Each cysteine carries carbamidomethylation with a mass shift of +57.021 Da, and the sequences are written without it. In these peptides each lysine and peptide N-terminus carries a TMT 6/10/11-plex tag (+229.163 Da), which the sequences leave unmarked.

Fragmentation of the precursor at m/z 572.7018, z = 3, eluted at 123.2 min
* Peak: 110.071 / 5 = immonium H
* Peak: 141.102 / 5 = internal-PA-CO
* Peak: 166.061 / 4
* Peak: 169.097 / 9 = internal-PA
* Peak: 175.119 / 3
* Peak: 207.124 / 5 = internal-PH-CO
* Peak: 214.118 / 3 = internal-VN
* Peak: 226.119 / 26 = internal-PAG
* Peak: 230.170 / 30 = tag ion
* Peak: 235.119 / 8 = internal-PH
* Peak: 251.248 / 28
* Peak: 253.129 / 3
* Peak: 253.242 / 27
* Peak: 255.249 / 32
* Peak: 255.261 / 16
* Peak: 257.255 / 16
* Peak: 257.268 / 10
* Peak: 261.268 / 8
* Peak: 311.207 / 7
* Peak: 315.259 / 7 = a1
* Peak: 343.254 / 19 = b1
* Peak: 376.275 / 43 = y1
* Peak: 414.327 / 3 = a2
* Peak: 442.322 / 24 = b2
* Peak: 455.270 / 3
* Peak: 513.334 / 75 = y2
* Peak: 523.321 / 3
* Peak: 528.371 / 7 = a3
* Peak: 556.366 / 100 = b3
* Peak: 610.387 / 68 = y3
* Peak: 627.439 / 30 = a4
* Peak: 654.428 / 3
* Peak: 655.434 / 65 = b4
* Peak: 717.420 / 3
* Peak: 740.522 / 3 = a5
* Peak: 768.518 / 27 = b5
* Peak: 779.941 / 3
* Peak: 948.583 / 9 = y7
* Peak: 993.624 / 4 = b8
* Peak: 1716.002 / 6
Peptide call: LVNVIPAGLPHK (0.99)
PTMs: only the fixed ones
Chemical formula: C75[13C]8H140N18[15N]2O18
Mass error: -1.6 ppm
Intensity explained: 77%
Backbone bonds with an ion: 9 of 11
Organism: Cyprinodon variegatus
Order taken from the database: P6-G8

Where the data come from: Sample: Cyprinodon variegatus. Conditions of this sample: run type: fraction series; material: liver; sex: male; TMT mix: 5 ethinyl estradiol 100 ng/L pools and 5 solvent control (DMSO) pools; time: 7 days exposure. The digest was prepared with trypsin. The mass spectrometer was LTQ Orbitrap Elite.